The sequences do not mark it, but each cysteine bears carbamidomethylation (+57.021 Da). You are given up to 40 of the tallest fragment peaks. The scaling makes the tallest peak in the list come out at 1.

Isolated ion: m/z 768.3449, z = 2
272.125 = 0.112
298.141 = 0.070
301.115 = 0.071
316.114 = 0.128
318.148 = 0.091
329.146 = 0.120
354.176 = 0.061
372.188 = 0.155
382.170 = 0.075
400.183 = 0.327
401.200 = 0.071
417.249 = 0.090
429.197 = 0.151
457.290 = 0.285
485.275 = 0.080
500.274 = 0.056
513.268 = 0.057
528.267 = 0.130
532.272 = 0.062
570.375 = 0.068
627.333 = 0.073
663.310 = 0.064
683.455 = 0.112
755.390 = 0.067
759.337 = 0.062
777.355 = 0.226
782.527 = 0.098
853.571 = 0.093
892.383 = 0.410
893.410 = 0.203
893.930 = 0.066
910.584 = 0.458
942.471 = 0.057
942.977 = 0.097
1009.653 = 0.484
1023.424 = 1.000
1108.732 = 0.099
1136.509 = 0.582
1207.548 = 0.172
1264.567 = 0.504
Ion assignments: 417.25 (y(3)) | 532.27 (y(4)) | 663.31 (y(5)) | 777.36 (y(6)) | 892.38 (y(7)) | 1023.42 (y(8)) | 1136.51 (y(9)) | 1207.55 (y(10)) | 1264.57 (y(11)) | 272.13 (b(3)) | 329.15 (b(4)) | 400.18 (b(5)) | 513.27 (b(6)) | 759.34 (b(8)) | 382.17 (b(5)-H2O) | 372.19 (a(5)) | 485.28 (a(6))
Candidate peptides:
1. DGVGAIMDNMDLER 99%
Chemical formula: C61H102N18O24S2 | Matched intensity: 57% | Cleavages seen: 9 of 13 | Protein's organism: Myxococcus xanthus | Neutral mass: 1534.675 Da | Residues the ladder does not order: D1-V3, L12-R14
Likely interfering peptide: EADLVVGAVLIPGRK, 2+, precursor 768.96. Ions: 316.11 (b(3)) | 429.20 (b(4)) | 457.29 (y(4)) | 528.27 (b(5)) | 570.38 (y(5)) | 627.33 (b(6)) | 683.46 (y(6)) | 755.39 (b(8)) | 782.53 (y(7)) | 910.58 (y(9)) | 1009.65 (y(10))

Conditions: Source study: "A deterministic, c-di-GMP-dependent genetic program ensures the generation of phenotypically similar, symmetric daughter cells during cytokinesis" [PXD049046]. The sample comes from Myxococcus xanthus. The sample: material: cells; treatment: biotin 100 µM and cephalexin 35 µg/ml; time: 4 h; medium: 1% CTT liquid medium; extract: streptavidin enrichment of biotinylated proteins, on-bead tryptic digest. The proteins had been digested by trypsin. Run on Orbitrap Exploris 480, fragmented with HCD.